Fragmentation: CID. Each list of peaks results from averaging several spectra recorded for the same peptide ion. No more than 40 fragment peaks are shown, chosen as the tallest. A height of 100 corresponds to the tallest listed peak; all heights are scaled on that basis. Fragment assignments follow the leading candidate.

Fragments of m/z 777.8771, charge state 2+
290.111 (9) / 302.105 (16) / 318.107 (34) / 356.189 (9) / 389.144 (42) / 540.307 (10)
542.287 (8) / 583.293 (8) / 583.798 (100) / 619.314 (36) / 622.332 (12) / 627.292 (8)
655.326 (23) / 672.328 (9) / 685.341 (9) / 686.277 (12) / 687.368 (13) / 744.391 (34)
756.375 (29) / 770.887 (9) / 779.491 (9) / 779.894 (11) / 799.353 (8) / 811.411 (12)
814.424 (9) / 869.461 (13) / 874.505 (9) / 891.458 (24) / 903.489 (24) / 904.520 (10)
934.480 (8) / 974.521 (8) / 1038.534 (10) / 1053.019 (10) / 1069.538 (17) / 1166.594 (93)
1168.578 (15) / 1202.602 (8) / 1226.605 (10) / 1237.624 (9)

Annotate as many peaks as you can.
356.189 -> y(3) | 540.307 -> y(5) | 655.326 -> y(6) | 756.375 -> y(7) | 869.461 -> y(8) | 1069.538 -> y(10) | 1166.594 -> y(11) | 583.798 -> y(11)++ | 1237.624 -> y(12) | 619.314 -> y(12)++ | 318.107 -> b(3) | 389.144 -> b(4) | 686.277 -> b(7) | 799.353 -> b(8) | 290.111 -> a(3) | 627.292 -> int(PAEITD)

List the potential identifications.
DAMAPAEITDALSLH
Match probability: 99%
Next best: -

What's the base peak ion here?
The peak at m/z 583.798 belongs to y(11)++, i.e. the last 11 residues (PAEITDALSLH), charge 2+.